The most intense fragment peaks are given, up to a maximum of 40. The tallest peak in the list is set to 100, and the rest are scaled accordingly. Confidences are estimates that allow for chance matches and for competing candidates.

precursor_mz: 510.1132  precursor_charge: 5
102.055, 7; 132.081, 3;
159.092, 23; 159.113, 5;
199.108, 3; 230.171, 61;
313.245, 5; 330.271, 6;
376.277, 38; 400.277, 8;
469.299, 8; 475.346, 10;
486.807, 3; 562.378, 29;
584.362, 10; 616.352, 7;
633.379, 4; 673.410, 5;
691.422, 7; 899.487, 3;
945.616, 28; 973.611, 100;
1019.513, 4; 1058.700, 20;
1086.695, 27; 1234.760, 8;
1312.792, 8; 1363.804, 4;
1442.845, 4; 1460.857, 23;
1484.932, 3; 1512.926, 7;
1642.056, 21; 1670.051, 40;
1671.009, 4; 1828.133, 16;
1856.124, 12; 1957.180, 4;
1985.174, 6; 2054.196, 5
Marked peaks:
mz,ion
376.277,y1
475.346,y2
562.378,y3
691.422,y4
1234.760,y6
1363.804,y7
1460.857,y8
400.277,b2
616.352,b4
973.611,b5
1086.695,b6
1312.792,b8
1670.051,b9
1856.124,b10
1985.174,b11
673.410,y4-18
1442.845,y8-18
469.299,b3-18
2054.196,b12-18
945.616,a5
1058.700,a6
1642.056,a9
1828.133,a10
1957.180,a11
584.362,int PEK[TMT6plex]
899.487,int PEK[TMT6plex]WE
102.055,imm E
159.092,imm W
230.171,intact tag
Best hit: [TMT6plex]-GLSEK[TMT6plex]LPEK[TMT6plex]WESVK[TMT6plex]
Match confidence: confident, 99%
Alternatives: none close
Modified residues: a TMT 6/10/11-plex tag on the N-terminus, a TMT 6/10/11-plex tag on K5, a TMT 6/10/11-plex tag on K9 and a TMT 6/10/11-plex tag on K14 | Chemical formula: C106[13C]16H200N22[15N]4O31 | Calculated monoisotopic mass: 2545.5291 Da | Matched intensity: 92% | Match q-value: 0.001 | Protein: Ribosomal L1 domain-containing protein 1 (RSL1D1, O76021) | Neutral mass: 2545.530 Da

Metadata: Sample organism: Homo sapiens. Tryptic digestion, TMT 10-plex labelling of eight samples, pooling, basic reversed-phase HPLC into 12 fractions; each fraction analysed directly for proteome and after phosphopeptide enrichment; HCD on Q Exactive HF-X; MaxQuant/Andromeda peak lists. Conditions of this sample: strain: iPSC line with NKX2-1 GFP and SFTPC tdTomato reporters; material: iPSC-derived alveolar epithelial type 2 cells; genotype: doxycycline-inducible KRAS G12D in AAVS1; extract: whole proteome; tmt mix: doxycycline vs vehicle. Cleavage enzyme: trypsin. MS instrument: Q Exactive HF-X. Fragment m/z values are singly charged equivalents where a charge could be assigned, and as recorded otherwise.